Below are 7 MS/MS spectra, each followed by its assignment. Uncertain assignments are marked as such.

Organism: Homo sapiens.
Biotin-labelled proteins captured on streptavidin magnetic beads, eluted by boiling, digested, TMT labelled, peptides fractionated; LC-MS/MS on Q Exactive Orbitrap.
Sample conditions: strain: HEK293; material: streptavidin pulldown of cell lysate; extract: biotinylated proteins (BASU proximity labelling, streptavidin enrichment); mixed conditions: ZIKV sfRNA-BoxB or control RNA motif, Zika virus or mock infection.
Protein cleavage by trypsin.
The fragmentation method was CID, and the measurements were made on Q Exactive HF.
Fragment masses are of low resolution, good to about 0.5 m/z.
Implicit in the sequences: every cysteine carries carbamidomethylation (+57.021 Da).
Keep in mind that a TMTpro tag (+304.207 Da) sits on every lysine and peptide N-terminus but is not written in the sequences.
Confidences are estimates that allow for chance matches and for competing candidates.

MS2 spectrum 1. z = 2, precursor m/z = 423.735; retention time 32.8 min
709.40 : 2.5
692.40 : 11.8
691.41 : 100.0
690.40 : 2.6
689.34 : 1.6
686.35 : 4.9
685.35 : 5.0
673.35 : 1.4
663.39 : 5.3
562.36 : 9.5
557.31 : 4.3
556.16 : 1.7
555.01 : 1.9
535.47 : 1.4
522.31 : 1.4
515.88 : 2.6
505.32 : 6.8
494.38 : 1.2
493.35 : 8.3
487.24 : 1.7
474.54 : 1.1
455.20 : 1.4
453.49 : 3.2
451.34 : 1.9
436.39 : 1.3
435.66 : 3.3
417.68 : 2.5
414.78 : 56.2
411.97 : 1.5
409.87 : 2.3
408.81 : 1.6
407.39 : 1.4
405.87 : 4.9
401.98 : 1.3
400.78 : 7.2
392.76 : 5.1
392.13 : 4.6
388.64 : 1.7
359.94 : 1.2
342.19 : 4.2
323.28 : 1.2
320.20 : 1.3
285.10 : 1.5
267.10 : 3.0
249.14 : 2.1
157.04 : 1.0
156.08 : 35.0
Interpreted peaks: none made
Possible peptides: unidentified

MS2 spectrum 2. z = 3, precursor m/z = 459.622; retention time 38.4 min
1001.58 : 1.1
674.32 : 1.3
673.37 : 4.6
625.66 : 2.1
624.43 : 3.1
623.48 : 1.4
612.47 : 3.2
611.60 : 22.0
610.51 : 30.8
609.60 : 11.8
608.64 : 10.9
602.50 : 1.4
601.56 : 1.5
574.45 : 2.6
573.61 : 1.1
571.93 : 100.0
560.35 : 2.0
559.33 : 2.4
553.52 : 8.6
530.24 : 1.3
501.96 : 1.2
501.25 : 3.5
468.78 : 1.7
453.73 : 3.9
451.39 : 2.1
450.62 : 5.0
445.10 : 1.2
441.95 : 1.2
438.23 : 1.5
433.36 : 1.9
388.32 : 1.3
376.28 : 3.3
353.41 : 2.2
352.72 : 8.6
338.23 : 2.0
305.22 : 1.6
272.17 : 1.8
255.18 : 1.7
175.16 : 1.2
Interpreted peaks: 352.72 -> y3^2+ | 553.52 -> b5^2+ | 673.37 -> b4 | 453.73 -> precursor-H2O^3+ | 501.25 -> y6^2+ | 376.28 -> b1 | 674.32 -> b4 M+1 | 1001.58 -> y6
Possible peptides:
1) APAEKPR: likely, 70%
2) none of these: long shot, 30%

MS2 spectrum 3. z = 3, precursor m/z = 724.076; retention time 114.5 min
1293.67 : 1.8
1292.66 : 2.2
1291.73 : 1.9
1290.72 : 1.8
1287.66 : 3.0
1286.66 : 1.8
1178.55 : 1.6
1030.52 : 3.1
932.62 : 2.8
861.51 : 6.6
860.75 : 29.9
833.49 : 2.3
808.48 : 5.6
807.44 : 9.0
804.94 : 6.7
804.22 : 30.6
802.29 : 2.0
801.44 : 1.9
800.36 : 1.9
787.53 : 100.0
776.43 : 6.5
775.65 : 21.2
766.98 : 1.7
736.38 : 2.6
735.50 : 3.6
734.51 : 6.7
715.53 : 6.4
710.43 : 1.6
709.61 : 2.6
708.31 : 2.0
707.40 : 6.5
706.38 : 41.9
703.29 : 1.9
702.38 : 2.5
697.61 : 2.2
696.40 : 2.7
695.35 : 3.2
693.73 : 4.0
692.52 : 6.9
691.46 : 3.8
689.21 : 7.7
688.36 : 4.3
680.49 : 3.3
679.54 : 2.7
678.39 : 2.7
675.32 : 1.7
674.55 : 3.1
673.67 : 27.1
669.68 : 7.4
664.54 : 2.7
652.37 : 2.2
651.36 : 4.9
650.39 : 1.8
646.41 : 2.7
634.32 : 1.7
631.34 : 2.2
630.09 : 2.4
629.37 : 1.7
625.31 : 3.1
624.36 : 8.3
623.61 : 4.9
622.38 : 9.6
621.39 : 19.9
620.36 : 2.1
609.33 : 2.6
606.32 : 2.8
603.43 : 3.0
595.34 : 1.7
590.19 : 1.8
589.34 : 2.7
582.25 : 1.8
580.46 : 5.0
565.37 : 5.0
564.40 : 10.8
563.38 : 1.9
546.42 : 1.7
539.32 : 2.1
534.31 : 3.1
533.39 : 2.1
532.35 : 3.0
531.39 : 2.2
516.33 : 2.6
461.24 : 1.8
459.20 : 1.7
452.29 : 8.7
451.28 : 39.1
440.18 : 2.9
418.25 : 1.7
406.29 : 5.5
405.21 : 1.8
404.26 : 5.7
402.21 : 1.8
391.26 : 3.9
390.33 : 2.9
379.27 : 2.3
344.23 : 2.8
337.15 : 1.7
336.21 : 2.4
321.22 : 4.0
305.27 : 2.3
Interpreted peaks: 451.28 -> y1 | 804.22 -> b13^2+ | 860.75 -> b14^2+ | 673.67 -> y10-H2O^2+ or y10-NH3^2+ | 775.65 -> b12^2+ | 621.39 -> y3 | 564.40 -> y2 | 807.44 -> b5 | 452.29 -> y1 M+1 | 734.51 -> y4 | 404.26 -> b1 | 808.48 -> b5 M+1 | 565.37 -> y2 M+1 | 735.50 -> y4 M+1 | 603.43 -> y3-H2O | 589.34 -> b9^2+ | 833.49 -> y5 | 405.21 -> b1 M+1
Possible peptides:
1) VFANAPDSACVIGLK: near certain, 99%
Backbone bonds with an ion: 8 of 14
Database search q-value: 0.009

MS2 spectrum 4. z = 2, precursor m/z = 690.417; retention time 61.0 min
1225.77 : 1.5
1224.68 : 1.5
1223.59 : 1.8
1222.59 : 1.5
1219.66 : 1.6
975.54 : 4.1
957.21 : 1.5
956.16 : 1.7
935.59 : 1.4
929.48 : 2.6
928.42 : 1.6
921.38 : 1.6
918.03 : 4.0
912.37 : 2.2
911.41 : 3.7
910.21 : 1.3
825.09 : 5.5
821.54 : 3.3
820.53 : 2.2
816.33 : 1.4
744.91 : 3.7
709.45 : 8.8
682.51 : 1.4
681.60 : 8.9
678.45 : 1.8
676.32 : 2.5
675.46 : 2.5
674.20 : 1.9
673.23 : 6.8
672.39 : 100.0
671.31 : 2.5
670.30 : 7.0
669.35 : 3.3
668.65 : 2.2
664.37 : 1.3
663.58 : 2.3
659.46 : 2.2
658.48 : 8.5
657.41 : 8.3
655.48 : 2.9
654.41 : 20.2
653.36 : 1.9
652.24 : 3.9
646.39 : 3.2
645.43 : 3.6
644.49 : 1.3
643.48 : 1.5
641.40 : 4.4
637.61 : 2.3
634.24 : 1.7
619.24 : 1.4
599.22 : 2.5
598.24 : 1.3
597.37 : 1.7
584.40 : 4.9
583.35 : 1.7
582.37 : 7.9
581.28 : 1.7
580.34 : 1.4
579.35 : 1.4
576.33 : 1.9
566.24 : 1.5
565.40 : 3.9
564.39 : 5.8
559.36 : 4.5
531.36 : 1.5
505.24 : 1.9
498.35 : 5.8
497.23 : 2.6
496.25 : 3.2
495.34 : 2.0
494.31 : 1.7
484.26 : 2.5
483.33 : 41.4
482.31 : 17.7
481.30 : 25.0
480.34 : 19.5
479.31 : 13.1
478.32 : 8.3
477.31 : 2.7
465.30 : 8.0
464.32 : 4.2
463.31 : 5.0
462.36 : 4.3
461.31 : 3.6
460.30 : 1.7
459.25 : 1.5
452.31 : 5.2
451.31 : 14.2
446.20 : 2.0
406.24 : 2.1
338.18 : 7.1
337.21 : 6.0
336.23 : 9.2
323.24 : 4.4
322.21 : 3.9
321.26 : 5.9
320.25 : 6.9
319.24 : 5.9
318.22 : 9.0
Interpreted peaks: none made
Possible peptides: unassigned

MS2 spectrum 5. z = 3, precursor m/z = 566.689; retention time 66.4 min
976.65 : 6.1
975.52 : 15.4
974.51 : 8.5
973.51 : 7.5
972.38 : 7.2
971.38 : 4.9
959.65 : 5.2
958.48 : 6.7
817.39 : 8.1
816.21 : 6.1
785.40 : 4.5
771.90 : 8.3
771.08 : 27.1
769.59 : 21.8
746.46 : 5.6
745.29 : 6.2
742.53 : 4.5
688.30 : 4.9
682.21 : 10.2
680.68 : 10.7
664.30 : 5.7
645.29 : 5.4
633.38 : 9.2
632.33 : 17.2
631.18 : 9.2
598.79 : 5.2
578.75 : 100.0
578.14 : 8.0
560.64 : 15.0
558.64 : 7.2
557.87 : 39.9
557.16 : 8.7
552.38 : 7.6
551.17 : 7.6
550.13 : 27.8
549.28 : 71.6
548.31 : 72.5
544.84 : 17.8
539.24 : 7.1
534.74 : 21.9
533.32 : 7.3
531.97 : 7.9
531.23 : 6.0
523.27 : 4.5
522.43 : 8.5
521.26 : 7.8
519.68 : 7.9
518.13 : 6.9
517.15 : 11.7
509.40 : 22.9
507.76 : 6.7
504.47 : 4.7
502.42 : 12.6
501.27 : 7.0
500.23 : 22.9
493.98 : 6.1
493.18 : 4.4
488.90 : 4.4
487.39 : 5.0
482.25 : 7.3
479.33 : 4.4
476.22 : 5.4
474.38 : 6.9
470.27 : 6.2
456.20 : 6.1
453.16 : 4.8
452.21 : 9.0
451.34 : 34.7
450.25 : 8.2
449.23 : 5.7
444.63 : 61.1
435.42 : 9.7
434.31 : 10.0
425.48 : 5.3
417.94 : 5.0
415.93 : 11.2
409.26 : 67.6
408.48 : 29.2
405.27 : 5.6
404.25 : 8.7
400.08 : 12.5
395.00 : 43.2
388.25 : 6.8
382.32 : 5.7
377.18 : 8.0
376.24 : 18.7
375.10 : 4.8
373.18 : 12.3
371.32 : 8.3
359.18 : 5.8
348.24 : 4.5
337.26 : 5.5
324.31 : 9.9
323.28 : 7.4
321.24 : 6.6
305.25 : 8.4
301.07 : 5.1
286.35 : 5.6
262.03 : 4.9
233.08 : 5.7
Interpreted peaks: none made
Possible peptides: no reliable match

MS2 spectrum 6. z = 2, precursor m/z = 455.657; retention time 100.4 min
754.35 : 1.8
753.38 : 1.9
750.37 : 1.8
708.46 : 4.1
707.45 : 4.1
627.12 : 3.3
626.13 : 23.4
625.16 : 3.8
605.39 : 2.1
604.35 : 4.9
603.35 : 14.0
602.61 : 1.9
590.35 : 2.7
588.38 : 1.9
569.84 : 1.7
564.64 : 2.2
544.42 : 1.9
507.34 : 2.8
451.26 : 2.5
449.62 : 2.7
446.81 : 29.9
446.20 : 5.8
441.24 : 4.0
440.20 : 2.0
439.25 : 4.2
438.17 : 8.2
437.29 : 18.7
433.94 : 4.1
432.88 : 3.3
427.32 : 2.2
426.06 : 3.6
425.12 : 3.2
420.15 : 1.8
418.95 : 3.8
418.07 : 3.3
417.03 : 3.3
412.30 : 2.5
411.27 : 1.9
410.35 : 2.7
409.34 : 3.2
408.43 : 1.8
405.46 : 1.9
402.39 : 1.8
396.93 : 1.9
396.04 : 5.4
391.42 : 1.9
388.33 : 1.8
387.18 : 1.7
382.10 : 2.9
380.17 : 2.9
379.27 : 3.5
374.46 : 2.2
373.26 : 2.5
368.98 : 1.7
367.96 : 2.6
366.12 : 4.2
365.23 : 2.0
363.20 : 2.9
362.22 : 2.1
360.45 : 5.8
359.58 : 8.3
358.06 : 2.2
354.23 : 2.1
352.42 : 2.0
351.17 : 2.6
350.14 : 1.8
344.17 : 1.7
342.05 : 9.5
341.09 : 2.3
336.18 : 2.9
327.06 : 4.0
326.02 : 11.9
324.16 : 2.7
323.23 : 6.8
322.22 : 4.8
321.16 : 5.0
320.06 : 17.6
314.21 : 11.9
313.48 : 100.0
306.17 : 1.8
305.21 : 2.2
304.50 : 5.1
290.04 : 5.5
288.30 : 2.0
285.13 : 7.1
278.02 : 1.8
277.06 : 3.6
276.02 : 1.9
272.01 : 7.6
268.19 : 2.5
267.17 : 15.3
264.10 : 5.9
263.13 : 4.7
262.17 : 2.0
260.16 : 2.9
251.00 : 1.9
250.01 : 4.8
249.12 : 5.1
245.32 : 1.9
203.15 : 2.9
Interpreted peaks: none made
Possible peptides: unidentified

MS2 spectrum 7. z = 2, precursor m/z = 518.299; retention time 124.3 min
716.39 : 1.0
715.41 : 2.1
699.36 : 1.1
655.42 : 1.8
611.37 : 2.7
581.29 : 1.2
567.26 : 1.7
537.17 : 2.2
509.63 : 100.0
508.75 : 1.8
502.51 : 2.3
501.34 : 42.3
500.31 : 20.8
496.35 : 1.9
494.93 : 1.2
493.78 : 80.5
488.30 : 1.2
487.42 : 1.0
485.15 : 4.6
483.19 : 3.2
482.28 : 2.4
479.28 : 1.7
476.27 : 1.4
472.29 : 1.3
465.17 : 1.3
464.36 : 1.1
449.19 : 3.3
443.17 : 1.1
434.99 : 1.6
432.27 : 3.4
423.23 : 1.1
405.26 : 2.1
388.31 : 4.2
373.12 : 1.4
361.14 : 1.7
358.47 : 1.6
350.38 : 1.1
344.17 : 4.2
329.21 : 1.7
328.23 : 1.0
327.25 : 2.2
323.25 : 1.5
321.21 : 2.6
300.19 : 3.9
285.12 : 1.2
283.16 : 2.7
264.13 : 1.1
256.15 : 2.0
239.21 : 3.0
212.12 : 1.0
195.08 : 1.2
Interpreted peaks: none made
Possible peptides: none found